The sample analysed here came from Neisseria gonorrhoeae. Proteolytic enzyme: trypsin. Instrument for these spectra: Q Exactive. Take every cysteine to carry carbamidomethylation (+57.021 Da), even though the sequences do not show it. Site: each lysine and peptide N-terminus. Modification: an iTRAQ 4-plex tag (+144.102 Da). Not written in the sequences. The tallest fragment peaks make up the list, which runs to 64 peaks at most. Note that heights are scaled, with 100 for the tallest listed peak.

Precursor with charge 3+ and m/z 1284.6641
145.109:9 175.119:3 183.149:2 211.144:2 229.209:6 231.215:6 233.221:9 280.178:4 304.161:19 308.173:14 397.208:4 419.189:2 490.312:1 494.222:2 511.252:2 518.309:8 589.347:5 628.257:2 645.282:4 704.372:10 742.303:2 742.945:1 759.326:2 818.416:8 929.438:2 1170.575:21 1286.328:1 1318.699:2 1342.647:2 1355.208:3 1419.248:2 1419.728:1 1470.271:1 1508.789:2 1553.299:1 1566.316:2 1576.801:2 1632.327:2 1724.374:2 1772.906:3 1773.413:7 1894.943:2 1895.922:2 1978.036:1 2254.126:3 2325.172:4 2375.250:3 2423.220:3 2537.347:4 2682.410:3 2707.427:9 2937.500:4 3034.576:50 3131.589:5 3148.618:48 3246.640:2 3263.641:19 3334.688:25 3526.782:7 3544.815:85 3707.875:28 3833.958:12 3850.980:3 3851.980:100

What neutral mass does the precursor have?
Multiplying (m/z − 1.00728) by 3 gives a neutral mass of 3850.970 Da.

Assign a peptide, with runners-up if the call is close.
YPLADNPTEAVIVATTRPETLLGDAAVAVNPEDER
Assignment confidence: very strong, 99%

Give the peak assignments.
prec 3851.980, y34 3544.815, y29 3034.576, y30 3148.618, y32 3334.688, y11 1170.575, y31 3263.641, y2 304.161, b1 308.173, b5 704.372, cleaved tag 145.109, y26 2707.427, b6 818.416, b3 518.309, y34-18 3526.782, y34(2+) iso1 1773.413, y30-17 3131.589, b4 589.347, y24 2537.347, y28 2937.500, y5 645.282, a1 280.178, internal PLAD 397.208, y22 2325.172, y1 175.119, y21 2254.126, b24 2682.410, y34(2+) 1772.906, y5-17 628.257, y18 1895.922, y8 929.438, y31(2+) 1632.327, internal PL-28 183.149, y33(2+) 1724.374, y6 759.326, internal PLADN 511.252, y29-18(2+) 1508.789, y31-17 3246.640, internal PL 211.144, y3 419.189, y25(2+) 1318.699, y6-17 742.303, a3 490.312

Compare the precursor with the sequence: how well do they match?
Calculated m/z: 1284.6643; error: -0.2 ppm.

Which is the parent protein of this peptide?
Valine--tRNA ligase (valS, Q5F5W0), residues 201 to 235.

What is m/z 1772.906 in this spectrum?
The peak at m/z 1772.906 is assigned to y34(2+), which represents the last 34 residues (PLADNPTEAVIVATTRPETLLGDAAVAVNPEDER), charge 2+.